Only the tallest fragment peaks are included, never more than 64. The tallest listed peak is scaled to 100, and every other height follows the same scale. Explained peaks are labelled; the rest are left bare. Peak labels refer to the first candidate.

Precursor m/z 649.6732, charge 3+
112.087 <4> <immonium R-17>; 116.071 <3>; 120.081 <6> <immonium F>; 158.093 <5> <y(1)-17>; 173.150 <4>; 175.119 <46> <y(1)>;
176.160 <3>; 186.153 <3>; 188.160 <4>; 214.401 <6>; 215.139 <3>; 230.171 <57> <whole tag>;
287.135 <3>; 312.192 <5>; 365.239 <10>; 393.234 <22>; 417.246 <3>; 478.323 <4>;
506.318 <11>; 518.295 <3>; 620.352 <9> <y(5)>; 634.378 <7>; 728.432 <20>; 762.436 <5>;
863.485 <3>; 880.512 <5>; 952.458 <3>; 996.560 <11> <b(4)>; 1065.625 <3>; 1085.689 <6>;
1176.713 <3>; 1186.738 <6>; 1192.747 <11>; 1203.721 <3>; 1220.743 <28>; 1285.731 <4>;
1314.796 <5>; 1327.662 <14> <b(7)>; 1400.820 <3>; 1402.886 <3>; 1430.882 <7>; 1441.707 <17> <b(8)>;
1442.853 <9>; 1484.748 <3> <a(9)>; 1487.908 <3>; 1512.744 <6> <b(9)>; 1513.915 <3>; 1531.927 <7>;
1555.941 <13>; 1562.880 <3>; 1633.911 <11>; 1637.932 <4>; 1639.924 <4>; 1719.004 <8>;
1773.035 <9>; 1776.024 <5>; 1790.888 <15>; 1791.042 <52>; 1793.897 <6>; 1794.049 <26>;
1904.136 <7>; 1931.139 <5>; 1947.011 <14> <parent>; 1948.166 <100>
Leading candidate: [TMT6plex]-MK[TMT6plex]YDESDNAFIR
Probability correct: 90%
Elemental formula: C80[13C]8H137N19[15N]2O26S | Intensity explained: 28% | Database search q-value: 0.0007 | Protein's organism: Homo sapiens

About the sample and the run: The biological source of the sample is Homo sapiens. Sample conditions: strain: iPSC line with NKX2-1 GFP and SFTPC tdTomato reporters; material: iPSC-derived alveolar epithelial type 2 cells; genotype: doxycycline-inducible KRAS G12D in AAVS1; extract: whole proteome; tmt mix: doxycycline vs vehicle. The protease used was trypsin. The instrument in this experiment was Q Exactive HF-X. Peaks come from MaxQuant's processed lists, in which most multiply charged fragments are given as 1+.